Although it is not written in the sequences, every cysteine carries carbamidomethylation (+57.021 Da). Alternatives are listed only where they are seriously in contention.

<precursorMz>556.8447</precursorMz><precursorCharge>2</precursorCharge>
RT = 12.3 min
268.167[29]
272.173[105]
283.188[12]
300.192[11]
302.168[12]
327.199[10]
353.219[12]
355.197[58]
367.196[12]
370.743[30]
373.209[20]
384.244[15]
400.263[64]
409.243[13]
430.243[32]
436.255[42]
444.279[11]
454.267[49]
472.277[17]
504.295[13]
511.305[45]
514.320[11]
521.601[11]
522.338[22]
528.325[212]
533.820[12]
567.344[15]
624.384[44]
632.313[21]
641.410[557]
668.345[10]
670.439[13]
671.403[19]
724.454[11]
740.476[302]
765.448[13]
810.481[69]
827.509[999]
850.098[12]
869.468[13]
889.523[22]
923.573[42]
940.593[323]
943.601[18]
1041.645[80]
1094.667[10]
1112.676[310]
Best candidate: ATISVLQKPR
Probability correct: 99%
Molecular formula: C49H89N15O14
Monoisotopic mass: 1111.6713 Da
Error: +3.1 ppm
Cleavages seen: 8 of 9
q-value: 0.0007
From protein: Neuroplastin (Nptn, P97300)
Protein positions: 140-149
Species: Mus musculus
Neutral mass: 1111.675 Da
Stretches of unproven order: P9-R10
Explained peaks:
272.173,y2 +PR
400.263,y3 +K
528.325,y4 +Q
641.410,y5 +L
740.476,y6 +V
370.743,y6 2+
827.509,y7 +S
940.593,y8 +I
1041.645,y9 +T
373.209,b4
472.277,b5 +V
511.305,y4-NH3
624.384,y5-NH3
810.481,y7-NH3
923.573,y8-NH3
268.167,b3-H2O
355.197,b4-H2O
454.267,b5-H2O
567.344,b6-H2O
444.279,a5
1112.676,precursor
300.192,internal ISV

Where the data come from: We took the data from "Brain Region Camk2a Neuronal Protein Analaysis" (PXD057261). The biological material was derived from Mus musculus. Sample conditions: extract: BONCAT-labelled protein enrichment (DBCO beads). The digest was prepared with trypsin. Instrument of acquisition: timsTOF Pro.